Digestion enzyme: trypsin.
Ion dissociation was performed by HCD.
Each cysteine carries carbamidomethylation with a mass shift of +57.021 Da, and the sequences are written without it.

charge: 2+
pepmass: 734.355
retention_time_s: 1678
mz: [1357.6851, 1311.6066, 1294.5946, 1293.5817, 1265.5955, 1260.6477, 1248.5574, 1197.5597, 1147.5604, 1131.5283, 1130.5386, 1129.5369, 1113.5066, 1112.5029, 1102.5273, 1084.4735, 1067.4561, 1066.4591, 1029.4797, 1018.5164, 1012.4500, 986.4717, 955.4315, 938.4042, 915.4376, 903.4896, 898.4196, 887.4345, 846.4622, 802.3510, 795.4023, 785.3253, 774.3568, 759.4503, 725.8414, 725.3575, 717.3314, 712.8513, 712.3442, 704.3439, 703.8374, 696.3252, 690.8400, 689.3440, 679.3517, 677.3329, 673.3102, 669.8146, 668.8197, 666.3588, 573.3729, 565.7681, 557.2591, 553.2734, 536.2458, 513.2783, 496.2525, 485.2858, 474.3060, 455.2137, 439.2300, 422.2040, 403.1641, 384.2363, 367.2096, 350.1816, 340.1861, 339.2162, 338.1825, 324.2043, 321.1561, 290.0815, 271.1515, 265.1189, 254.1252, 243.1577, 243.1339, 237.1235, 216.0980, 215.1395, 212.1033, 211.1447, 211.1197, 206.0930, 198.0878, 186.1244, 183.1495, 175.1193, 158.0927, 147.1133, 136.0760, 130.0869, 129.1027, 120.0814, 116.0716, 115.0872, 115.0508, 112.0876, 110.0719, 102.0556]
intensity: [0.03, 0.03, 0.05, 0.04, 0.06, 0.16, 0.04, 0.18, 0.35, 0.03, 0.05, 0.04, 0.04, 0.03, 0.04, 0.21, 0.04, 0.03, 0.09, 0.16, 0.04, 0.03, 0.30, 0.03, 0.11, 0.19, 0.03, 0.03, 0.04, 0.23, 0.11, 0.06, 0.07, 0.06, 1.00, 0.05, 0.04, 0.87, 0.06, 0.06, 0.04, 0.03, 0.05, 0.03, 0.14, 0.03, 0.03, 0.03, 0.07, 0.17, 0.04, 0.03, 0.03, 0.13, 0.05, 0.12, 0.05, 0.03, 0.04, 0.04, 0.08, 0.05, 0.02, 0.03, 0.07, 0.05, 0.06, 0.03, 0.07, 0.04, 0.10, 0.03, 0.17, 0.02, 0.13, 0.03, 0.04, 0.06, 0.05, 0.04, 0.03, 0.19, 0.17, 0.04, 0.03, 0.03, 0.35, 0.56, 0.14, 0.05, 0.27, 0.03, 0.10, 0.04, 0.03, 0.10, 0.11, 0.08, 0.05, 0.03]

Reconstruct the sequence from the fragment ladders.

The precursor's neutral mass is 1466.695 Da, given m/z 734.355 and charge 2+.

From the C-terminus, the y series, with water plus one proton (19.018) as its origin:
y1 175.1193: +156.1015 = R
y2 338.1825: +163.0632 = Y
y3 439.2300: +101.0475 = T
y4 553.2734: +114.0434 = N
y5 666.3588: +113.0854 = L/I
y6 795.4023: +129.0435 = E
y7 955.4315: +160.0292 = C(+57.02)
y8 1084.4735: +129.0420 = E
y9 1197.5597: +113.0862 = L/I
Whole peptide (MH+) minus the last y ion: 270.14 = a gap that may be N + R (this step gives no order)

Take a proton (1.007) as the start and read the b series from the N-terminus:
b? 115.0508: +114.0435 = possibly N, or G + G
b? 271.1515: +156.1007 = R
b? 384.2363: +113.0848 = L/I
b? 513.2783: +129.0420 = E
b? 673.3102: +160.0319 = C(+57.02)
b? 802.3510: +129.0408 = E
b? 915.4376: +113.0866 = L/I
b? 1029.4797: +114.0421 = N
b? 1293.5817: +264.1020 = a gap that may be T + Y (this step gives no order)
The last b ion falls 156.11 short of MH+ minus water, which corresponds to R

Together the steps give (114.0435 Da)RLECELNTYR, with each open stretch written as its mass. Any L could be I.

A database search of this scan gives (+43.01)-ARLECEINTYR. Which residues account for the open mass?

(+43.01)-A weighs 114.043, for the gap of 114.0435.
The peptide's calculated mass is 1466.694 Da.

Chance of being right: 0.99
Assigned peaks:
ion	m/z
immonium E	102.0556
immonium R-NH3	112.0876
b_1+	115.0508
immonium Y	136.0760
y_1-NH3+	158.0927
y_1+	175.1193
NT-H2O internal	198.0878
LE-CO internal	215.1395
NT internal	216.0980
TY-CO internal	237.1235
LE internal	243.1339
a_2+	243.1577
b_2-NH3+	254.1252
TY internal	265.1189
b_2+	271.1515
EC internal	290.0815
y_2-NH3+	321.1561
y_2+	338.1825
b_3-NH3+	367.2096
b_3+	384.2363
LEC internal	403.1641
y_3-NH3+	422.2040
y_3+	439.2300
a_4+	485.2858
b_4-NH3+	496.2525
b_4+	513.2783
y_4-NH3+	536.2458
y_4+	553.2734
b_9-NH3++	557.2591
b_9++	565.7681
y_5+	666.3588
y_10-NH3++	668.8197
b_5+	673.3102
y_10++	677.3329
prec-NH3++	725.8414
a_6+	774.3568
b_6-NH3+	785.3253
y_6+	795.4023
b_6+	802.3510
b_7+	915.4376
y_7-NH3+	938.4042
y_7+	955.4315
b_8-NH3+	1012.4500
b_8+	1029.4797
y_8-H2O+	1066.4591
y_8-NH3+	1067.4561
y_8+	1084.4735
b_9-NH3+	1113.5066
y_9+	1197.5597
a_10+	1265.5955
b_10+	1293.5817
b_10+ 13C	1294.5946